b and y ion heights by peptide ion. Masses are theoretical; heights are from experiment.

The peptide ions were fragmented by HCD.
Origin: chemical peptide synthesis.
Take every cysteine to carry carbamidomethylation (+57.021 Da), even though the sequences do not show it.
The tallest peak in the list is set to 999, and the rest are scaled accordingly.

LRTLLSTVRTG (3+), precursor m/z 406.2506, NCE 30
177.087 (rel. int. 24) <y2+>
186.124 (rel. int. 17) <b3++>
267.156 (rel. int. 26) <y5++>
270.192 (rel. int. 54) <b2+>
333.188 (rel. int. 202) <y3+>
342.724 (rel. int. 40) <b6++>
371.240 (rel. int. 273) <b3+>
432.257 (rel. int. 465) <y4+>
484.324 (rel. int. 999) <b4+>
533.304 (rel. int. 423) <y5+>
571.356 (rel. int. 28) <b10++>
597.408 (rel. int. 262) <b5+>
620.336 (rel. int. 791) <y6+>
684.440 (rel. int. 51) <b6+>
733.420 (rel. int. 41) <y7+>
785.488 (rel. int. 16) <b7+>

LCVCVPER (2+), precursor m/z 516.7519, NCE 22
175.119 (rel. int. 24) <y1+>
274.122 (rel. int. 690) <b2+>
304.162 (rel. int. 6) <y2+>
373.190 (rel. int. 197) <b3+>
380.195 (rel. int. 48) <y6++>
401.214 (rel. int. 361) <y3+>
460.210 (rel. int. 321) <y7++>
500.283 (rel. int. 132) <y4+>
533.221 (rel. int. 56) <b4+>
632.289 (rel. int. 108) <b5+>
660.313 (rel. int. 582) <y5+>
759.382 (rel. int. 999) <y6+>
858.385 (rel. int. 6) <b7+>
919.412 (rel. int. 94) <y7+>

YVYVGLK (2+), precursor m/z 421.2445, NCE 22
147.113 (rel. int. 17) <y1+>
260.197 (rel. int. 8) <y2+>
263.139 (rel. int. 223) <b2+>
290.179 (rel. int. 7) <y5++>
317.218 (rel. int. 63) <y3+>
339.713 (rel. int. 5) <y6++>
416.287 (rel. int. 67) <y4+>
426.202 (rel. int. 20) <b3+>
525.271 (rel. int. 3) <b4+>
579.350 (rel. int. 999) <y5+>
582.292 (rel. int. 3) <b5+>
678.419 (rel. int. 172) <y6+>
695.376 (rel. int. 1) <b6+>

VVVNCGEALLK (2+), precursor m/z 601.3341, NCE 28
147.113 (rel. int. 163) <y1+>
199.144 (rel. int. 999) <b2+>
260.197 (rel. int. 93) <y2+>
298.213 (rel. int. 152) <b3+>
373.281 (rel. int. 40) <y3+>
395.710 (rel. int. 27) <y7++>
412.255 (rel. int. 49) <b4+>
444.318 (rel. int. 75) <y4+>
452.731 (rel. int. 148) <y8++>
502.266 (rel. int. 328) <y9++>
551.800 (rel. int. 95) <y10++>
572.286 (rel. int. 43) <b5+>
630.382 (rel. int. 224) <y6+>
758.350 (rel. int. 35) <b7+>
790.413 (rel. int. 314) <y7+>
904.456 (rel. int. 743) <y8+>
1003.524 (rel. int. 977) <y9+>
1102.593 (rel. int. 46) <y10+>

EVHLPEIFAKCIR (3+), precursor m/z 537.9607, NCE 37
175.119 (rel. int. 167) <y1+>
229.118 (rel. int. 12) <b2+>
288.203 (rel. int. 87) <y2+>
288.668 (rel. int. 80) <y4++>
324.187 (rel. int. 90) <y5++>
366.177 (rel. int. 609) <b3+>
397.721 (rel. int. 219) <y6++>
448.234 (rel. int. 506) <y3+>
454.263 (rel. int. 180) <y7++>
479.261 (rel. int. 289) <b4+>
518.777 (rel. int. 74) <b9++>
518.784 (rel. int. 74) <y8++>
567.310 (rel. int. 681) <y9++>
576.329 (rel. int. 627) <y4+>
623.852 (rel. int. 118) <y10++>
647.366 (rel. int. 999) <y5+>
705.357 (rel. int. 200) <b6+>
794.434 (rel. int. 885) <y6+>
818.441 (rel. int. 81) <b7+>
907.518 (rel. int. 320) <y7+>
1036.546 (rel. int. 190) <b9+>
1036.561 (rel. int. 190) <y8+>
1133.614 (rel. int. 360) <y9+>

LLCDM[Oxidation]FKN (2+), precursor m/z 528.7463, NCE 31
133.061 (rel. int. 74) <y1+>
227.175 (rel. int. 322) <b2+>
261.156 (rel. int. 192) <y2+>
387.206 (rel. int. 66) <b3+>
408.224 (rel. int. 67) <y3+>
415.662 (rel. int. 104) <y6++>
472.204 (rel. int. 147) <y7++>
555.260 (rel. int. 89) <y4+>
670.286 (rel. int. 211) <y5+>
830.317 (rel. int. 999) <y6+>
943.401 (rel. int. 300) <y7+>

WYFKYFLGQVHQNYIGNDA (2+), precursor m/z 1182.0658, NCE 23
205.082 (rel. int. 20) <y2+>
319.125 (rel. int. 39) <y3+>
350.150 (rel. int. 520) <b2+>
376.146 (rel. int. 95) <y4+>
489.230 (rel. int. 417) <y5+>
497.218 (rel. int. 345) <b3+>
625.313 (rel. int. 211) <b4+>
652.294 (rel. int. 206) <y6+>
735.372 (rel. int. 11) <b11++>
766.337 (rel. int. 163) <y7+>
788.377 (rel. int. 459) <b5+>
788.381 (rel. int. 459) <y14++>
799.401 (rel. int. 47) <b12++>
856.423 (rel. int. 92) <b13++>
894.395 (rel. int. 202) <y8+>
933.960 (rel. int. 221) <y16++>
935.445 (rel. int. 358) <b6+>
937.954 (rel. int. 499) <b14++>
994.496 (rel. int. 999) <b15++>
1007.495 (rel. int. 401) <y17++>
1023.007 (rel. int. 180) <b16++>
1031.454 (rel. int. 696) <y9+>
1048.529 (rel. int. 651) <b7+>
1080.029 (rel. int. 300) <b17++>
1089.026 (rel. int. 118) <y18++>
1105.551 (rel. int. 134) <b8+>
1130.522 (rel. int. 276) <y10+>
1137.542 (rel. int. 726) <b18++>
1233.609 (rel. int. 182) <b9+>
1258.581 (rel. int. 98) <y11+>
1315.603 (rel. int. 750) <y12+>
1332.678 (rel. int. 295) <b10+>
1428.687 (rel. int. 309) <y13+>
1469.736 (rel. int. 196) <b11+>
1575.755 (rel. int. 298) <y14+>
1597.795 (rel. int. 165) <b12+>
1711.838 (rel. int. 85) <b13+>
1738.818 (rel. int. 247) <y15+>
1866.913 (rel. int. 47) <y16+>
1874.901 (rel. int. 98) <b14+>
1987.985 (rel. int. 16) <b15+>

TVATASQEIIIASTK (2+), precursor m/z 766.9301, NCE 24
147.113 (rel. int. 43) <y1+>
201.123 (rel. int. 774) <b2+>
248.160 (rel. int. 72) <y2+>
272.160 (rel. int. 399) <b3+>
335.193 (rel. int. 284) <y3+>
373.208 (rel. int. 220) <b4+>
406.230 (rel. int. 393) <y4+>
444.245 (rel. int. 116) <b5+>
501.795 (rel. int. 13) <y9++>
519.314 (rel. int. 307) <y5+>
531.277 (rel. int. 44) <b6+>
545.311 (rel. int. 46) <y10++>
580.830 (rel. int. 58) <y11++>
631.354 (rel. int. 134) <y12++>
632.398 (rel. int. 273) <y6+>
659.336 (rel. int. 35) <b7+>
666.872 (rel. int. 419) <y13++>
716.406 (rel. int. 25) <y14++>
745.482 (rel. int. 229) <y7+>
788.378 (rel. int. 82) <b8+>
874.524 (rel. int. 340) <y8+>
901.463 (rel. int. 76) <b9+>
1002.583 (rel. int. 319) <y9+>
1014.547 (rel. int. 59) <b10+>
1089.615 (rel. int. 999) <y10+>
1127.631 (rel. int. 32) <b11+>
1160.652 (rel. int. 578) <y11+>
1198.668 (rel. int. 21) <b12+>
1261.700 (rel. int. 500) <y12+>
1332.737 (rel. int. 744) <y13+>

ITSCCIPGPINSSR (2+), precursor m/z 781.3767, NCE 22
175.119 (rel. int. 7) <y1+>
215.139 (rel. int. 17) <b2+>
262.151 (rel. int. 8) <y2+>
349.183 (rel. int. 16) <y3+>
414.222 (rel. int. 3) <y8++>
462.202 (rel. int. 19) <b4+>
463.226 (rel. int. 41) <y4+>
622.232 (rel. int. 93) <b5+>
630.795 (rel. int. 32) <y11++>
673.363 (rel. int. 24) <y6+>
674.311 (rel. int. 85) <y12++>
724.835 (rel. int. 27) <y13++>
730.384 (rel. int. 47) <y7+>
735.316 (rel. int. 293) <b6+>
827.437 (rel. int. 999) <y8+>
832.369 (rel. int. 15) <b7+>
889.391 (rel. int. 16) <b8+>
940.521 (rel. int. 59) <y9+>
1099.527 (rel. int. 19) <b10+>
1100.552 (rel. int. 45) <y10+>
1213.570 (rel. int. 7) <b11+>
1260.582 (rel. int. 11) <y11+>
1347.614 (rel. int. 19) <y12+>

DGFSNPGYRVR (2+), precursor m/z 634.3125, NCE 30
175.119 (rel. int. 170) <y1+>
274.187 (rel. int. 18) <y2+>
320.124 (rel. int. 51) <b3+>
374.217 (rel. int. 138) <y6++>
407.156 (rel. int. 14) <b4+>
431.238 (rel. int. 10) <y7++>
474.754 (rel. int. 42) <y8++>
548.288 (rel. int. 50) <y9++>
576.799 (rel. int. 999) <y10++>
747.426 (rel. int. 92) <y6+>
994.438 (rel. int. 14) <b9+>
1093.506 (rel. int. 60) <b10+>

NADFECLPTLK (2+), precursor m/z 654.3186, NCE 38
147.113 (rel. int. 108) <y1+>
186.087 (rel. int. 510) <b2+>
260.197 (rel. int. 194) <y2+>
301.114 (rel. int. 171) <b3+>
361.245 (rel. int. 104) <y3+>
366.210 (rel. int. 2) <y6++>
448.183 (rel. int. 17) <b4+>
458.297 (rel. int. 999) <y4+>
571.381 (rel. int. 112) <y5+>
577.225 (rel. int. 9) <b5+>
731.412 (rel. int. 144) <y6+>
737.256 (rel. int. 2) <b6+>
860.455 (rel. int. 90) <y7+>
1007.523 (rel. int. 61) <y8+>
1122.550 (rel. int. 53) <y9+>
1193.587 (rel. int. 5) <y10+>

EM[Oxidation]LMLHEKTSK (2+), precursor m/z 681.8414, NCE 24
147.113 (rel. int. 192) <y1+>
234.145 (rel. int. 314) <y2+>
277.085 (rel. int. 403) <b2+>
390.169 (rel. int. 331) <b3+>
608.789 (rel. int. 289) <b10++>
729.389 (rel. int. 995) <y6+>
842.473 (rel. int. 765) <y7+>
900.395 (rel. int. 323) <b7+>
973.514 (rel. int. 294) <y8+>
1086.598 (rel. int. 999) <y9+>

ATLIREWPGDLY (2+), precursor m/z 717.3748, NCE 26
173.092 (rel. int. 57) <b2+>
182.081 (rel. int. 166) <y1+>
286.176 (rel. int. 23) <b3+>
295.165 (rel. int. 172) <y2+>
399.260 (rel. int. 20) <b4+>
410.192 (rel. int. 8) <y3+>
435.745 (rel. int. 22) <b7++>
467.214 (rel. int. 4) <y4+>
484.272 (rel. int. 79) <b8++>
512.782 (rel. int. 13) <b9++>
555.361 (rel. int. 49) <b5+>
564.266 (rel. int. 654) <y5+>
570.296 (rel. int. 348) <b10++>
626.838 (rel. int. 112) <b11++>
631.332 (rel. int. 6) <y10++>
684.404 (rel. int. 99) <b6+>
750.346 (rel. int. 44) <y6+>
870.483 (rel. int. 999) <b7+>
1024.557 (rel. int. 64) <b9+>
1035.489 (rel. int. 75) <y8+>
1139.584 (rel. int. 610) <b10+>
1148.573 (rel. int. 60) <y9+>
1252.668 (rel. int. 161) <b11+>
1261.658 (rel. int. 41) <y10+>

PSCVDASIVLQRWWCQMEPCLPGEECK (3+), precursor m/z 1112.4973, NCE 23
147.113 (rel. int. 33) <y1+>
185.092 (rel. int. 87) <b2+>
307.143 (rel. int. 93) <y2+>
345.123 (rel. int. 145) <b3+>
436.186 (rel. int. 72) <y3+>
444.191 (rel. int. 224) <b4+>
545.239 (rel. int. 111) <y9++>
559.218 (rel. int. 252) <b5+>
622.250 (rel. int. 46) <y5+>
630.255 (rel. int. 130) <b6+>
663.845 (rel. int. 48) <b12++>
717.287 (rel. int. 88) <b7+>
719.303 (rel. int. 656) <y6+>
756.885 (rel. int. 52) <b13++>
819.325 (rel. int. 76) <y13++>
830.371 (rel. int. 82) <b8+>
832.387 (rel. int. 76) <y7+>
849.925 (rel. int. 94) <b14++>
912.365 (rel. int. 41) <y14++>
929.440 (rel. int. 97) <b9+>
929.940 (rel. int. 57) <b15++>
993.969 (rel. int. 115) <b16++>
1005.404 (rel. int. 48) <y15++>
1042.524 (rel. int. 49) <b10+>
1059.490 (rel. int. 222) <b17++>
1083.455 (rel. int. 136) <y16++>
1089.470 (rel. int. 908) <y9+>
1124.011 (rel. int. 999) <b18++>
1147.484 (rel. int. 148) <y17++>
1170.582 (rel. int. 50) <b11+>
1172.537 (rel. int. 27) <b19++>
1204.026 (rel. int. 176) <y18++>
1218.513 (rel. int. 152) <y10+>
1252.552 (rel. int. 44) <b20++>
1253.560 (rel. int. 327) <y19++>
1309.095 (rel. int. 290) <b21++>
1310.102 (rel. int. 329) <y20++>
1326.683 (rel. int. 48) <b12+>
1349.553 (rel. int. 71) <y11+>
1353.618 (rel. int. 218) <y21++>
1389.137 (rel. int. 168) <y22++>
1446.650 (rel. int. 278) <y23++>
1450.653 (rel. int. 32) <b24++>
1477.612 (rel. int. 41) <y12+>
1496.185 (rel. int. 107) <y24++>
1512.763 (rel. int. 33) <b13+>
1576.200 (rel. int. 65) <y25++>
1619.716 (rel. int. 46) <y26++>
1698.842 (rel. int. 23) <b14+>